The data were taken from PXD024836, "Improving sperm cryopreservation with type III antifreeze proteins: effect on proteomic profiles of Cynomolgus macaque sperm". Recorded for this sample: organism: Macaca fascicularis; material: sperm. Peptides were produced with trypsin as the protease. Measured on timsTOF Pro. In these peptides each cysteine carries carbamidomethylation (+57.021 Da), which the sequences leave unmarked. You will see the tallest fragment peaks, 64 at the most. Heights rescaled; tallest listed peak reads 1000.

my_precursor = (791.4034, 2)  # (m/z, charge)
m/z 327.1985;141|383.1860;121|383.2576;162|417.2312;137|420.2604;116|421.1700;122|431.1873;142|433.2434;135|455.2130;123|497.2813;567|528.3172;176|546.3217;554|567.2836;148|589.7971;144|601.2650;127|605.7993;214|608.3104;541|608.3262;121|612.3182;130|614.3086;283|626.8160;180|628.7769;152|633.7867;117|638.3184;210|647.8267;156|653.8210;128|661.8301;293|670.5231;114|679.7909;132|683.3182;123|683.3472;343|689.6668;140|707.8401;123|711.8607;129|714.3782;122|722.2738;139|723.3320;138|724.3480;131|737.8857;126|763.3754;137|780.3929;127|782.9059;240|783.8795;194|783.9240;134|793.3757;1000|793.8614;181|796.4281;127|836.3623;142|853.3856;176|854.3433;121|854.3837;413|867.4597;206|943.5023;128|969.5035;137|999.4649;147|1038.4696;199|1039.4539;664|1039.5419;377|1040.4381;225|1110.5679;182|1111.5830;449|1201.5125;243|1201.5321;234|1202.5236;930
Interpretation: LAASEAATAISHQAIQ (0.70)
Neutral mass: 1580.792 Da
Interpreted peaks:
m/z 327.1985;141 = unknown|383.1860;121 = unknown|383.2576;162 = unknown|417.2312;137 = unknown|420.2604;116 = unknown|421.1700;122 = unknown|431.1873;142 = unknown|433.2434;135 = unknown|455.2130;123 = unknown|497.2813;567 = unknown|528.3172;176 = unknown|546.3217;554 = unknown|567.2836;148 = unknown|589.7971;144 = unknown|601.2650;127 = unknown|605.7993;214 = unknown|608.3104;541 = unknown|608.3262;121 = unknown|612.3182;130 = unknown|614.3086;283 = b7|626.8160;180 = unknown|628.7769;152 = unknown|633.7867;117 = unknown|638.3184;210 = unknown|647.8267;156 = unknown|653.8210;128 = unknown|661.8301;293 = b14^2|670.5231;114 = unknown|679.7909;132 = unknown|683.3182;123 = unknown|683.3472;343 = y6|689.6668;140 = unknown|707.8401;123 = unknown|711.8607;129 = unknown|714.3782;122 = unknown|722.2738;139 = unknown|723.3320;138 = unknown|724.3480;131 = unknown|737.8857;126 = unknown|763.3754;137 = unknown|780.3929;127 = unknown|782.9059;240 = unknown|783.8795;194 = unknown|783.9240;134 = unknown|793.3757;1000 = unknown|793.8614;181 = unknown|796.4281;127 = y7|836.3623;142 = unknown|853.3856;176 = unknown|854.3433;121 = unknown|854.3837;413 = unknown|867.4597;206 = y8|943.5023;128 = unknown|969.5035;137 = unknown|999.4649;147 = unknown|1038.4696;199 = unknown|1039.4539;664 = unknown|1039.5419;377 = y10|1040.4381;225 = unknown|1110.5679;182 = y11|1111.5830;449 = unknown|1201.5125;243 = unknown|1201.5321;234 = unknown|1202.5236;930 = unknown